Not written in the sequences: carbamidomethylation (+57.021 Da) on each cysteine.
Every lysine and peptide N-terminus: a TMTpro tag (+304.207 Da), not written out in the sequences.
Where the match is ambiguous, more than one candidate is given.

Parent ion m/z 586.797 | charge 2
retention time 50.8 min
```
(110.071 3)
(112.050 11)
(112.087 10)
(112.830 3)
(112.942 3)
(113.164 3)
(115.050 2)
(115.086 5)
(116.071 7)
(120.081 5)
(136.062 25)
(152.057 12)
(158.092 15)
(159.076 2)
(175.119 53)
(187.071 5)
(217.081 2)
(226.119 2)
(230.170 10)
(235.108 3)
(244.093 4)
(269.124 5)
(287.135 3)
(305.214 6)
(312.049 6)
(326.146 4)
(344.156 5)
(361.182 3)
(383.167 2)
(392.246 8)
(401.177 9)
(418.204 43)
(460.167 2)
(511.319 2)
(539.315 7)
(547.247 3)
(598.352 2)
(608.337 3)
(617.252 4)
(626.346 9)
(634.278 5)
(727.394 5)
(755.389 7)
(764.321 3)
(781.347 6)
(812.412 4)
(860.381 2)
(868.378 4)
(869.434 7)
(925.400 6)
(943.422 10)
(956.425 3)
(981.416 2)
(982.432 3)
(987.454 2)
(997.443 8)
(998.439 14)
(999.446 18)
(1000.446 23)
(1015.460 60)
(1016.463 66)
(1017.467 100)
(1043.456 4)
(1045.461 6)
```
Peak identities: y1 (175.12); y3 (361.18); y4 (418.20); y5 (547.25); y6 (634.28); y7 (781.35); b1 (392.25); b2 (539.32); b3 (626.35); b4 (755.39); b5 (812.41); b6 (869.43); y1-NH3 (158.09); y2-NH3 (287.14); y3-NH3 (344.16); y4-NH3 (401.18); y6-NH3 (617.25); y7-NH3 (764.32); b3-H2O (608.34); a2 (511.32); a3 (598.35); a4 (727.39); int. EGG (244.09); R-NH3 immonium (112.09); F immonium (120.08); intact tag (305.21)
Top hit: SFSEGGER
Confidence: 99%
PTMs: only the fixed ones
Molecular formula: C43[13C]7H78N12[15N]2O18
Backbone bonds with an ion: 7 of 7
Measured neutral mass: 1171.579 Da

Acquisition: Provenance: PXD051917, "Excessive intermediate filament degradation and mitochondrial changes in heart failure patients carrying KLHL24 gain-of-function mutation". The analysed material came from Homo sapiens. Protein cleavage by trypsin. Instrument: Orbitrap Exploris 480; fragmentation: HCD.